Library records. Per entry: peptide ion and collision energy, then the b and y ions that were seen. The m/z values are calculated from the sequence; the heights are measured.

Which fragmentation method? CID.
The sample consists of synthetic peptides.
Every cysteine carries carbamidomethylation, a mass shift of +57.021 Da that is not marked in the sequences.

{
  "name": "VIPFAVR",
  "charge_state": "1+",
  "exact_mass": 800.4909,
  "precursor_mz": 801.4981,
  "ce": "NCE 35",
  "ions": [[274.187, 61, "y2"], [310.213, 30, "b3"], [345.224, 182, "y3"], [457.281, 30, "b4"], [492.293, 30, "y4"], [528.318, 394, "b5"], [589.346, 999, "y5"], [627.386, 303, "b6"], [702.430, 121, "y6"]]
}

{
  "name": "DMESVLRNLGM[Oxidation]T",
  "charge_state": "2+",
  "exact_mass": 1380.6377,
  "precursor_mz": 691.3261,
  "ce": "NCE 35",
  "ions": [[247.075, 20, "b2"], [267.101, 50, "y2"], [324.122, 100, "y3"], [376.117, 40, "b3"], [437.206, 30, "y4"], [463.149, 20, "b4"], [551.249, 100, "y5"], [558.279, 50, "b10++"], [562.218, 80, "b5"], [568.292, 60, "y10++"], [631.797, 999, "b11++"], [633.813, 60, "y11++"], [675.302, 90, "b6"], [707.350, 200, "y6"], [820.435, 280, "y7"], [831.403, 180, "b7"], [919.503, 40, "y8"], [945.446, 70, "b8"], [1006.535, 60, "y9"], [1058.530, 539, "b9"], [1115.551, 200, "b10"], [1135.578, 20, "y10"]]
}

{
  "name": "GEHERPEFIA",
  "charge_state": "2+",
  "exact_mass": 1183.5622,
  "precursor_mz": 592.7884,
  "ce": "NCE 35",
  "ions": [[324.130, 20, "b3"], [418.188, 30, "b7++"], [453.173, 20, "b4"], [491.723, 430, "b8++"], [499.756, 230, "y8++"], [548.265, 999, "b9++"], [576.303, 40, "y5"], [609.274, 60, "b5"], [732.404, 40, "y6"], [835.369, 30, "b7"], [861.446, 50, "y7"], [982.438, 110, "b8"]]
}

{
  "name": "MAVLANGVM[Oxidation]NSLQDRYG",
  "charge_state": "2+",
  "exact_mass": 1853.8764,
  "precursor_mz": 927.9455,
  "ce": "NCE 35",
  "ions": [[302.153, 150, "b3"], [395.204, 270, "y3"], [415.237, 120, "b4"], [486.274, 170, "b5"], [510.231, 559, "y4"], [599.780, 10, "y10++"], [600.317, 210, "b6"], [638.289, 749, "y5"], [657.339, 50, "b7"], [685.312, 120, "y12++"], [720.830, 60, "y13++"], [751.373, 350, "y6"], [756.407, 130, "b8"], [777.372, 789, "y14++"], [808.898, 519, "b15++"], [826.907, 330, "y15++"], [838.405, 390, "y7"], [862.425, 40, "y16++"], [890.429, 909, "b16++"], [903.443, 320, "b9"], [952.448, 360, "y8"], [1017.486, 150, "b10"], [1099.484, 799, "y9"], [1104.518, 220, "b11"], [1198.552, 240, "y10"], [1217.602, 210, "b12"], [1255.574, 909, "y11"], [1345.660, 480, "b13"], [1369.616, 999, "y12"], [1440.654, 609, "y13"], [1460.687, 220, "b14"], [1553.738, 120, "y14"], [1652.806, 20, "y15"]]
}

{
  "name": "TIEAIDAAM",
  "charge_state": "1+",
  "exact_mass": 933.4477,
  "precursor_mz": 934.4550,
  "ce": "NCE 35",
  "ions": [[415.219, 47, "b4"], [520.244, 16, "y5"], [528.303, 94, "b5"], [591.281, 31, "y6"], [643.330, 94, "b6"], [714.367, 390, "b7"], [720.323, 109, "y7"], [785.404, 999, "b8"]]
}

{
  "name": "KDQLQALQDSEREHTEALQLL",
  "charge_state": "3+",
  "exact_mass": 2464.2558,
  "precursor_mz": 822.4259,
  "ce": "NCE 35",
  "ions": [[713.370, 40, "y12++"], [771.381, 40, "b13++"], [839.911, 160, "b14++"], [890.435, 80, "b15++"], [891.455, 80, "y15++"], [954.956, 240, "b16++"], [991.003, 320, "y17++"], [1040.537, 80, "b9"], [1047.545, 999, "y18++"], [1111.574, 919, "y19++"], [1167.588, 80, "b20++"], [1169.088, 160, "y20++"]]
}

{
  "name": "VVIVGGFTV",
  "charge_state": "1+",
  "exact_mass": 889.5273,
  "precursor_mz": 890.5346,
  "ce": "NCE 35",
  "ions": [[312.228, 30, "b3"], [366.202, 10, "y3"], [411.297, 60, "b4"], [468.318, 80, "b5"], [480.245, 70, "y5"], [525.340, 110, "b6"], [579.314, 420, "y6"], [672.408, 999, "b7"], [692.398, 250, "y7"], [773.456, 689, "b8"], [791.466, 30, "y8"]]
}